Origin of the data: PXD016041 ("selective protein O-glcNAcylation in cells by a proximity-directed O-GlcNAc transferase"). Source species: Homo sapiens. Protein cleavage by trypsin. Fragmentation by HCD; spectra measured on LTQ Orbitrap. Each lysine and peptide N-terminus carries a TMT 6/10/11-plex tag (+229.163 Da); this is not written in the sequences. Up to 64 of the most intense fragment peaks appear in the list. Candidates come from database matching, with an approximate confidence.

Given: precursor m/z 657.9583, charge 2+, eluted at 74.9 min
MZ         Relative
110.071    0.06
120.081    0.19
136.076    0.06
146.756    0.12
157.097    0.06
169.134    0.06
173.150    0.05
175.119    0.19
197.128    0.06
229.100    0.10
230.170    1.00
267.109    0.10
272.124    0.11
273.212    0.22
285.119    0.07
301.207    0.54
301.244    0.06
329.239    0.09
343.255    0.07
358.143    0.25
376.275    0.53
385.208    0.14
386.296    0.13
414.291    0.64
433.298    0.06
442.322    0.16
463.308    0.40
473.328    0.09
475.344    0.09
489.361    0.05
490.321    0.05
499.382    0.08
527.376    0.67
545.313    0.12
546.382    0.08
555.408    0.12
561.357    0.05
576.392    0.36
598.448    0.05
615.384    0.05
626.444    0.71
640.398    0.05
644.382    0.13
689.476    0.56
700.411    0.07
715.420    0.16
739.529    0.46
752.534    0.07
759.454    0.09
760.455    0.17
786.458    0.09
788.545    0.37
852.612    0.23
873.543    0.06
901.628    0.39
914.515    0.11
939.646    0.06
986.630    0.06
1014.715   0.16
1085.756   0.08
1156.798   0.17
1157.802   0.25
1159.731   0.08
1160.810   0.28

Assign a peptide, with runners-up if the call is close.
1) AILVLLSK, probability 99%

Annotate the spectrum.
cleaved tag at 230.17 | a1 at 273.21 | b1 at 301.21 | y1 at 376.28 | a2 at 386.30 | b2 at 414.29 | y2 at 463.31 | a3 at 499.38 | b3 at 527.38 | y3 at 576.39 | a4 at 598.45 | b4 at 626.44 | y4 at 689.48 | b5 at 739.53 | y5 at 788.55 | b6 at 852.61 | y6 at 901.63 | b7 at 939.65 | y7 at 1014.72

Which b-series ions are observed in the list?
b1, b2, b3, b4, b5, b6 and b7.

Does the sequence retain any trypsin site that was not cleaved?
No, none.

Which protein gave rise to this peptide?
MHC class II regulatory factor RFX1 (RFX1, P22670), residues 665 to 672.